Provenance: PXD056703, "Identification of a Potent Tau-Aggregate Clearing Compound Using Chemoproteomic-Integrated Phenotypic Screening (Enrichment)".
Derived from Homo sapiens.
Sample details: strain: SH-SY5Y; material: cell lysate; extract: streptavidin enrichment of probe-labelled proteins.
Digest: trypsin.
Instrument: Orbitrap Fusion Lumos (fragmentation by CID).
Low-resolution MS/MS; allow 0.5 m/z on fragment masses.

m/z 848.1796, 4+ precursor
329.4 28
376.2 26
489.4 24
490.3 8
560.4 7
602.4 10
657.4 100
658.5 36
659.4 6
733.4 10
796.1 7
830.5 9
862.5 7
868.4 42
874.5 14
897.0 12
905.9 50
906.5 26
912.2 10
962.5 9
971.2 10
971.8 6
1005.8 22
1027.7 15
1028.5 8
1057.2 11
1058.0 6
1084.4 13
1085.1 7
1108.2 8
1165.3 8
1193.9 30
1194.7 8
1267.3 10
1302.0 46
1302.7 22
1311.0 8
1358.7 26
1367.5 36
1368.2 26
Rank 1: ELGLGLSEEQISEEEAHNFTDGFSLPALK[TMT6plex]
ID confidence: very likely
Formula: C147[13C]4H234N35[15N]O52
Calculated mass: 3388.6877 Da
Backbone bonds with an ion: 10 of 28
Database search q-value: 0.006
Order not shown by the fragments: E1-E15, A16-F19, T20-D21
Fragment matches: 329.4 = y4^2, 376.2 = y1, 489.4 = y2, 490.3 = y2+i, 560.4 = y3, 657.4 = y4, 658.5 = y4+i, 874.5 = y14^2, 1057.2 = b19^2, 1165.3 = b21^2, 1193.9 = b22^2, 1267.3 = b23^2, 1302.0 = b24-H2O^2 or b24-NH3^2, 1311.0 = b24^2, 1367.5 = b25^2